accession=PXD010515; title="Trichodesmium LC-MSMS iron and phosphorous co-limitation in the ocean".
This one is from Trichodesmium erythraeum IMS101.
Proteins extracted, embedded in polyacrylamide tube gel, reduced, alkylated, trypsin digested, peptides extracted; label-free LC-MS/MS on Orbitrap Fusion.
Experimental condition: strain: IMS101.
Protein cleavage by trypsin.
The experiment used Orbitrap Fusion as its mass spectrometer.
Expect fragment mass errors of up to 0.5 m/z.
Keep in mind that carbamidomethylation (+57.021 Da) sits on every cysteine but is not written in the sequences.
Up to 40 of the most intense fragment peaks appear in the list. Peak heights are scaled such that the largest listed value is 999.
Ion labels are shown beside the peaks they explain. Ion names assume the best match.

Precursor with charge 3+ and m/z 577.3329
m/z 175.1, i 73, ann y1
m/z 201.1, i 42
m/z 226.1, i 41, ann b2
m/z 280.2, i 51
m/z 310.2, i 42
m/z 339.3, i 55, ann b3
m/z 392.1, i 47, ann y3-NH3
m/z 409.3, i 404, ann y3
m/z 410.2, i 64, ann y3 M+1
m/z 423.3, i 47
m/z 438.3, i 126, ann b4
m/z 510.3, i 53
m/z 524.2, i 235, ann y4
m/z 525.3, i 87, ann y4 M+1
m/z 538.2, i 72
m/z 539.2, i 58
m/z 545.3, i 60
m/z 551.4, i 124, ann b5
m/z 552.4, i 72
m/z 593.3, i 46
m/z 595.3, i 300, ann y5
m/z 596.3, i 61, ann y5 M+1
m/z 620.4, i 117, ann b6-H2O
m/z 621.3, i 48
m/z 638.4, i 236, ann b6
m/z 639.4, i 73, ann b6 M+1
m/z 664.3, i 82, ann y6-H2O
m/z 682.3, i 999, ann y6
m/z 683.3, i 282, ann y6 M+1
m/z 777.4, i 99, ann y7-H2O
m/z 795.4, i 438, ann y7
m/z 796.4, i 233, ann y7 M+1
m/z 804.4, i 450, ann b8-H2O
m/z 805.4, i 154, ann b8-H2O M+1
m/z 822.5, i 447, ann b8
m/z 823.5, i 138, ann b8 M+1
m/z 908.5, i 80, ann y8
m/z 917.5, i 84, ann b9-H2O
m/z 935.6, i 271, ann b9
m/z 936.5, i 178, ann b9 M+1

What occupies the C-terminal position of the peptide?
Arginine (R)

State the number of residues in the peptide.
The peptide has 16 residues.

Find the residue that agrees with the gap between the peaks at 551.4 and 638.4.
Here the gap is 87.0, a match for serine (S) with its residue mass of 87.0.

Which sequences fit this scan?
KPIVISPSILSADFSR [confident]

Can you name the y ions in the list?
y1, y3, y4, y5, y6, y7 and y8.

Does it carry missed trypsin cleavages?
No.